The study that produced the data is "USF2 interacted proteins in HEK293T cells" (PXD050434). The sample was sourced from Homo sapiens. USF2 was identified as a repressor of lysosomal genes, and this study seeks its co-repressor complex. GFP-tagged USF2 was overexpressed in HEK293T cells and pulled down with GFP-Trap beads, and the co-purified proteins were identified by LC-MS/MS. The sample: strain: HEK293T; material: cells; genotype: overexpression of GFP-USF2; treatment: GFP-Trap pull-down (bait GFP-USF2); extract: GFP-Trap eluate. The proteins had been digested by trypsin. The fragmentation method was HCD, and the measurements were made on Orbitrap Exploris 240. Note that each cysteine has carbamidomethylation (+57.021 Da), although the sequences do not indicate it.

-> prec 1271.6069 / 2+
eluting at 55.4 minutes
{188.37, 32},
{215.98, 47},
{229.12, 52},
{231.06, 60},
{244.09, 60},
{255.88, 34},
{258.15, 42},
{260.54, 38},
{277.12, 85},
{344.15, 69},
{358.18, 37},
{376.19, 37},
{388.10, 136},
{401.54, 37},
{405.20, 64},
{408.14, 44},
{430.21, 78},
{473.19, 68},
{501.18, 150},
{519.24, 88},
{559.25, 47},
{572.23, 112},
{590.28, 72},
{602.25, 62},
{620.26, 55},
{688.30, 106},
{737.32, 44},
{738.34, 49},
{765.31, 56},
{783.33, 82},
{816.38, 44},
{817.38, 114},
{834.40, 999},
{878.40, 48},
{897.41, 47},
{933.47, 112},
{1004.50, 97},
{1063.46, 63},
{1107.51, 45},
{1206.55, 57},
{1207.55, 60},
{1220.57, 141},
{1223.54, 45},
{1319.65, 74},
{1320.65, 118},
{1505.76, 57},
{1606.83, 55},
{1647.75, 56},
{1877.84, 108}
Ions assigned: 229.12 = internal VE, 244.09 = internal NE, 277.12 = b2, 344.15 = internal VED, 358.18 = b3-H2O, 376.19 = b3, 405.20 = y3, 408.14 = internal EDY, 430.21 = internal PFAN, 519.24 = y4, 559.25 = internal PFANE, 590.28 = y5, 602.25 = b5-H2O, 620.26 = b5, 688.30 = internal PFANEE, 765.31 = b6-H2O, 783.33 = b6, 816.38 = y7-H2O, 817.38 = y7-NH3, 834.40 = y7, 878.40 = b7-H2O, 933.47 = y8, 1004.50 = y9, 1206.55 = b10-NH3, 1207.55 = b10-NH3+i, 1220.57 = y11, 1223.54 = b10, 1319.65 = y12, 1320.65 = y12+i
Candidate peptides:
1. EFVEDYLNNVVSEAVPFANEEK | 99%
PTMs: none; Matched intensity: 70%; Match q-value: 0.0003; Protein: Inositol 1,4,5-trisphosphate-gated calcium channel ITPR3 (ITPR3, Q14573); Peptide ends: one end was not made by the enzyme; Stretches of unproven order: E1-F2, E4-D5, L7-V10, S12-E13, P16-F17, E20-K22